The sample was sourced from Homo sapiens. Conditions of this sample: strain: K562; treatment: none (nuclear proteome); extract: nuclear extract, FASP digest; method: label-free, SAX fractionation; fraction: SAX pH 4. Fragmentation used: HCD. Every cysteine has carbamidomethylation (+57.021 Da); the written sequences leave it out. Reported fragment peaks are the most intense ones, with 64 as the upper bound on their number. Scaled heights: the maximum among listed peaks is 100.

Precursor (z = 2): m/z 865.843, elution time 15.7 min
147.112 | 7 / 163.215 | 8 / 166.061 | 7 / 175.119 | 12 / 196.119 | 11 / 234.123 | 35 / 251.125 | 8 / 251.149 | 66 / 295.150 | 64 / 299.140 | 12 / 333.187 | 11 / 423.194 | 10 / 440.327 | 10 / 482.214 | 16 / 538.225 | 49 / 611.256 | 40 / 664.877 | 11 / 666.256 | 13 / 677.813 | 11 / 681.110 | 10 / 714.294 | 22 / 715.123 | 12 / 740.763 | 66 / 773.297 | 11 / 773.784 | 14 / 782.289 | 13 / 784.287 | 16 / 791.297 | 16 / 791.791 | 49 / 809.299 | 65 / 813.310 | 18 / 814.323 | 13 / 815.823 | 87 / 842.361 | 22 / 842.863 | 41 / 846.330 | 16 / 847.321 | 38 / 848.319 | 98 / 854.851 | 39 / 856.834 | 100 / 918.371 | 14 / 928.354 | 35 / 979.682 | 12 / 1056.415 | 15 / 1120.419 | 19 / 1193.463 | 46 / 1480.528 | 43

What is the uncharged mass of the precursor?
Neutral mass = 2 × (m/z − 1.00728) = 1729.671 Da.

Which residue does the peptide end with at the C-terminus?
The residue is arginine (R).

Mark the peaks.
precursor-H2O^2 856.83, b2 251.15, y12^2 740.76, y13^2 809.30, b5 538.23, y9 1193.46, y12 1480.53, y4 611.26, y7 928.35, b10 1120.42, y6 813.31, y3 482.21, y8 1056.42, b8 918.37, y1 175.12, b4 423.19

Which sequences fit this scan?
LHGDDHQDSDEFCR
Conf.: secure, 99%

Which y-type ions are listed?
y1, y3, y4, y6, y7, y8, y9, y12 and y13.

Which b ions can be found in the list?
b2, b4, b5, b8 and b10.

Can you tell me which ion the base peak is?
The peak at m/z 856.834 belongs to precursor-H2O^2, i.e. the whole peptide after loss of water.

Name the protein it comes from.
FAS-associated factor 2 (FAF2, Q96CS3), residues 177 to 190.